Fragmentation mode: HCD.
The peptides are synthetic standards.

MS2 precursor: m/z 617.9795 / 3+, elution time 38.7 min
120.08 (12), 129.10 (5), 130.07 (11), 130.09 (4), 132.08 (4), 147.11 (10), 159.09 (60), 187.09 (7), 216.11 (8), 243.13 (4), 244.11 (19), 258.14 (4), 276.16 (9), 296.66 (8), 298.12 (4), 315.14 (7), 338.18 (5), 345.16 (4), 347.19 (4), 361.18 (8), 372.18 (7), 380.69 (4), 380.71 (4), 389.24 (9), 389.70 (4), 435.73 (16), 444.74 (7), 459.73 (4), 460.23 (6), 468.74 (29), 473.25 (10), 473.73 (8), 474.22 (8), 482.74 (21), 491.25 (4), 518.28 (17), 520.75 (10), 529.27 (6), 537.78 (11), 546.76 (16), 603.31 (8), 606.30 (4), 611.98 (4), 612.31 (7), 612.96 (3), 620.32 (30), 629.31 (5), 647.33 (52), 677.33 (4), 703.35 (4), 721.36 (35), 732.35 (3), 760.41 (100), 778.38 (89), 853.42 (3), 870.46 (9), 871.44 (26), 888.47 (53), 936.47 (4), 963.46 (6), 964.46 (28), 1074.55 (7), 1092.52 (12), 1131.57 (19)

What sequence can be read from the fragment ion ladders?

The uncharged mass of the precursor at m/z 617.9795 (3+) is 1850.917 Da.

With water plus a proton (19.018) as the starting point, the y ladder from the C-terminus reads:
y1 147.11: +128.09 = K
y2 276.16: +129.05 = E
y3 389.24: +113.08 = L/I
y4 518.28: +129.04 = E
y5 647.33: +129.05 = E
y6 760.41: +113.08 = L/I
y7 888.47: +128.06 = Q
y8 1074.55: +186.08 = W
y9 1131.57: +57.02 = G
Step from the final y ion to the whole peptide (MH+): 720.35 = a stretch of undetermined residues

b fragments, read from the N-terminus, starting with one proton (1.007):
b ion 473.25: +472.24 = a stretch of undetermined residues
b ion 620.32: +147.07 = F
b ion 721.36: +101.04 = T
b ion 778.38: +57.02 = G
b ion 964.46: +186.08 = W
b ion 1092.52: +128.06 = Q

What the steps support is <gap 472.24>FTGWQLEELEK; they leave the rest open. Mass does not tell L from I, so L stands for either.

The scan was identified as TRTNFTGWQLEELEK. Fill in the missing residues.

- TRTN: calculated 472.239, observed 472.24
Peptide mass: 1850.916 Da (calculated).

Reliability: 99%
Ions assigned:
m/z 147.11: y1
m/z 276.16: y2
m/z 389.24: y3
m/z 518.28: y4
m/z 647.33: y5
m/z 760.41: y6
m/z 380.71: y6^2
m/z 888.47: y7
m/z 444.74: y7^2
m/z 1074.55: y8
m/z 537.78: y8^2
m/z 1131.57: y9
m/z 473.25: b4
m/z 620.32: b5
m/z 721.36: b6
m/z 361.18: b6^2
m/z 778.38: b7
m/z 389.70: b7^2
m/z 964.46: b8
m/z 482.74: b8^2
m/z 1092.52: b9
m/z 546.76: b9^2
m/z 603.31: b10^2
m/z 732.35: b12^2
m/z 129.10: y1-18
m/z 130.09: y1-17
m/z 258.14: y2-18
m/z 629.31: y5-18
m/z 870.46: y7-18
m/z 871.44: y7-17
m/z 435.73: y7-18^2
m/z 529.27: y8-17^2
m/z 703.35: b6-18
m/z 380.69: b7-18^2
m/z 473.73: b8-18^2
m/z 474.22: b8-17^2
m/z 936.47: a8
m/z 611.98: precursor-18^3
m/z 612.31: precursor-17^3
m/z 216.11: int. GW-28
m/z 243.13: int. LE
m/z 244.11: int. GW
m/z 315.14: int. WQ
m/z 345.16: int. TGW
m/z 372.18: int. LEE
m/z 120.08: immonium F
m/z 159.09: immonium W